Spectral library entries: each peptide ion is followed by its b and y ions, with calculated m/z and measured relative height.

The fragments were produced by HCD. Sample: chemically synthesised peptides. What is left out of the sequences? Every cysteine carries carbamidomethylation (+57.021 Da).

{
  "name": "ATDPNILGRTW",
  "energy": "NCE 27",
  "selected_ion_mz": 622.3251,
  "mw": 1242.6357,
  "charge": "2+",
  "mz": [173.09,205.10,288.12,306.14,385.17,430.24,462.25,469.76,478.77,499.21,519.27,520.28,536.28,586.81,612.30,632.35,725.38,745.44,782.40,859.48,938.51,956.53,1039.55,1071.56,1172.61],
  "abundance": [7,4,7,4,1,1,3,2,100,4,45,8,18,1,16,66,8,16,1,12,5,49,4,16,1],
  "label": ["b2","y1","b3","y2","b4","y7++","y3","b9++","y8++","b5","y4","b10++","y9++","y10++","b6","y5","b7","y6","b8","y7","b9","y8","b10","y9","y10"]
}

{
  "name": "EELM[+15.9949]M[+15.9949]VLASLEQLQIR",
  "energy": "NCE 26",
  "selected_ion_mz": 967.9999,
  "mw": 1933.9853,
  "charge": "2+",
  "mz": [175.12,259.09,288.20,372.18,416.26,519.21,529.35,657.40,666.25,708.90,765.32,782.42,786.45,838.96,878.40,899.53,949.44,986.56,1036.47,1057.60,1149.55,1170.68,1269.75,1278.60,1406.65,1416.79],
  "abundance": [13,5,16,5,28,11,18,22,13,1,27,17,37,8,18,29,15,93,4,100,3,96,24,3,1,13],
  "label": ["y1","b2","y2","b3","y3","b4","y4","y5","b5","y12++","b6","y13++","y6","y14++","b7","y7","b8","y8","b9","y9","b10","y10","y11","b11","b12","y12"]
}

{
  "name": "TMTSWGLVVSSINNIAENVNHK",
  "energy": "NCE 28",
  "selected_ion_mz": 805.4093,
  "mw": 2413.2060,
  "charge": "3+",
  "mz": [147.11,233.10,284.17,334.14,398.21,421.18,497.28,576.79,611.33,633.33,676.85,720.37,740.37,769.90,811.41,819.43,875.98,904.49,924.49,997.53,1038.53,1041.04,1091.57,1152.58,1352.69,1439.72,1538.79],
  "abundance": [4,61,6,25,12,8,5,5,10,4,9,29,14,55,55,60,17,100,15,54,11,51,87,21,10,18,9],
  "label": ["y1","b2","y2","b3","y3","b4","y4","y10++","y5","y11++","y12++","y13++","y6","y14++","y7","y15++","y16++","y17++","y8","y18++","y9","y19++","y20++","y10","y12","y13","y14"]
}

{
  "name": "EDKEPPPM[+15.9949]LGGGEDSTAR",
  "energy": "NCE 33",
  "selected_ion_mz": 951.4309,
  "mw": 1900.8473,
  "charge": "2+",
  "mz": [175.12,373.17,434.24,502.21,603.77,652.30,700.83,849.37,962.45,1206.54,1303.59,1400.65],
  "abundance": [10,9,16,18,25,70,100,23,18,20,21,27],
  "label": ["y1","b3","y4","b4","y12++","y13++","y14++","y9","y10","y12","y13","y14"]
}

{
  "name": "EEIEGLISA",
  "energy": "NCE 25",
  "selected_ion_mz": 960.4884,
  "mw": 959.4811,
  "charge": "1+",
  "mz": [177.09,259.09,290.17,372.18,403.26,460.28,501.22,558.24,589.32,671.32,702.40,784.41,871.44],
  "abundance": [1,6,3,11,1,3,7,31,7,100,3,43,12],
  "label": ["y2","b2","y3","b3","y4","y5","b4","b5","y6","b6","y7","b7","b8"]
}

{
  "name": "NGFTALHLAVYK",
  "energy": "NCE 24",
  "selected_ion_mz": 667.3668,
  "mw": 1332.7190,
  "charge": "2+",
  "mz": [147.11,172.07,310.18,319.14,409.24,420.19,422.26,457.78,463.25,480.28,491.22,508.30,512.78,581.83,593.37,604.31,610.35,730.42,741.37,843.51,854.45,914.55,925.49,1015.59,1024.56,1162.66,1187.62,1219.68],
  "abundance": [23,26,51,77,16,19,2,4,3,18,11,22,2,44,21,8,38,60,15,41,15,44,17,100,37,7,17,1],
  "label": ["y1","b2","y2","b3","y3","b4","y7++","y8++","b9++","y4","b5","y9++","b10++","y10++","y5","b6","y11++","y6","b7","y7","b8","y8","b9","y9","b10","y10","b11","y11"]
}

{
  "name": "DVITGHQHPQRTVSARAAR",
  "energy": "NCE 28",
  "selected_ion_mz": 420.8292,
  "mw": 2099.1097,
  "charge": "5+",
  "mz": [175.12,215.10,372.55,404.90,416.24,450.59,486.26,493.27,538.96,557.97,591.65,595.32,606.85],
  "abundance": [12,20,3,41,4,29,7,44,18,100,100,9,6],
  "label": ["y1","b2","y10+++","y11+++","y8++","y12+++","b5","y13+++","y14+++","y15+++","y16+++","b16+++","y11++"]
}

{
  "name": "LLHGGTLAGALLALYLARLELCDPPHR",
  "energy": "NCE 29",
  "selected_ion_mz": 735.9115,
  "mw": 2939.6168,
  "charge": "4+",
  "mz": [175.12,227.18,253.65,364.23,409.23,410.74,446.26,447.72,502.80,506.28,547.28,559.34,579.32,584.98,594.86,608.66,621.31,646.35,646.83,651.40,682.35,692.41,732.93,738.89,763.45,781.34,812.45,820.42,876.96,891.50,894.43,903.04,912.48,969.02,1004.59,1024.11,1025.57,1080.65,1089.60,1117.67,1136.55,1188.71,1218.18],
  "abundance": [5,6,21,3,4,7,28,1,31,100,1,25,2,2,19,2,3,2,5,5,12,4,2,22,5,3,2,60,56,46,3,2,64,30,33,5,6,2,4,4,3,7,5],
  "label": ["y1","b2","y4++","b3","y3","b9++","b10++","y7++","b11++","y4","y13+++","b12++","b6","y14+++","b13++","y15+++","y5","y16+++","y10++","b14++","y11++","b7","b15++","y12++","b8","y6","b23+++","y13++","y14++","b10","y7","b18++","y15++","y16++","b11","b20++","y17++","b21++","y19++","b12","y9","b13","b23++"]
}

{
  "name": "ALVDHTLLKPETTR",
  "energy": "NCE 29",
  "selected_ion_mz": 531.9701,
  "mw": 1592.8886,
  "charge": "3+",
  "mz": [175.12,185.13,276.17,284.20,302.16,366.21,377.21,399.22,422.75,479.29,496.30,506.26,529.81,536.28,544.83,598.34,603.31,637.33,655.86,705.39,710.40,750.41,761.93,844.49,863.50,957.57,991.59,1058.62],
  "abundance": [6,39,1,3,57,9,8,7,1,2,2,7,12,4,1,30,83,6,50,100,2,14,6,7,19,4,4,4],
  "label": ["y1","b2","y2","b3","y5++","y6++","y3","b4","y7++","y8++","b9++","y4","y9++","b5","b10++","y10++","y5","b6","y11++","y12++","b13++","b7","y13++","y7","b8","y8","b9","y9"]
}

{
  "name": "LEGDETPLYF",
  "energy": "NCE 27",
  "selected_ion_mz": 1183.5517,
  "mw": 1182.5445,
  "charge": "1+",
  "mz": [166.09,243.13,300.16,329.15,415.18,442.23,539.29,544.22,640.33,645.27,742.33,855.41,941.43,1018.47],
  "abundance": [1,3,1,32,6,3,100,4,12,15,8,14,1,14],
  "label": ["y1","b2","b3","y2","b4","y3","y4","b5","y5","b6","b7","b8","y8","b9"]
}

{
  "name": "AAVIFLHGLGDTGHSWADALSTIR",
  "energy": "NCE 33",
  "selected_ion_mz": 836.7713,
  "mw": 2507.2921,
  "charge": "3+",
  "mz": [143.08,175.12,242.15,288.20,355.23,476.28,502.30,589.37,615.39,628.82,660.40,695.37,707.86,738.88,752.45,775.43,793.88,846.47,850.42,878.93,922.55,924.96,947.46,1004.01,1032.55,1077.54,1094.60,1119.58,1134.08,1252.67,1256.64,1414.71,1756.86],
  "abundance": [18,36,100,10,35,16,38,7,8,18,54,18,19,17,11,34,11,52,18,61,8,11,93,31,54,70,16,76,29,10,9,9,8],
  "label": ["b2","y1","b3","y2","b4","y4","b5","y5","b6","y11++","y6","b14++","y13++","b15++","b7","y7","y15++","y8","y16++","y17++","b9","b18++","y18++","y19++","y9","y20++","b11","y10","y21++","b13","y11","y13","y17"]
}